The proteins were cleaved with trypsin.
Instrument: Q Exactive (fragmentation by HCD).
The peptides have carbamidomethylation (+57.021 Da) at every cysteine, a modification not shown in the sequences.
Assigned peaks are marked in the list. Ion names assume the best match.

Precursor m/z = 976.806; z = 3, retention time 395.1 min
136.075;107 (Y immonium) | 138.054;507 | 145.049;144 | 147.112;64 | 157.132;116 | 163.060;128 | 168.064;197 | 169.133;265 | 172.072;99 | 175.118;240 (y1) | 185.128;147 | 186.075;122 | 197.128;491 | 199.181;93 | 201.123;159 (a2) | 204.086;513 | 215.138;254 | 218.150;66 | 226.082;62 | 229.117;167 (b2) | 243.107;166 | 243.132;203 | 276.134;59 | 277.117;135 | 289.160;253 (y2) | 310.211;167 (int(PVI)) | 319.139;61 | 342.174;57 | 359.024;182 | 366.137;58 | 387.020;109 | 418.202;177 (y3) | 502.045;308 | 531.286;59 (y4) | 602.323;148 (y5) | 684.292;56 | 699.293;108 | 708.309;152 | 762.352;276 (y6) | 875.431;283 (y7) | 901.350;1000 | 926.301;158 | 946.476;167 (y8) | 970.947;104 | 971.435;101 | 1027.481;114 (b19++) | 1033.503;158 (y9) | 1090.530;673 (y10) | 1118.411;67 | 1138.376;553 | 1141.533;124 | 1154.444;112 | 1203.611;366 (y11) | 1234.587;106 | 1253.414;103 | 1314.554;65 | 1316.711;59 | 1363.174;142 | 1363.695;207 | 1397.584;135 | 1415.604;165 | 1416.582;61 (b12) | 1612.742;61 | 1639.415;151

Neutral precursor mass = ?
Multiplying (m/z − 1.00728) by 3 gives a neutral mass of 2927.396 Da.

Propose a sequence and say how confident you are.
DLLQEHGYDEDTPVIIGSALCALENR
Confidence in the match: 0.99
Competing matches: none in contention

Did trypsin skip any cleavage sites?
The peptide contains none.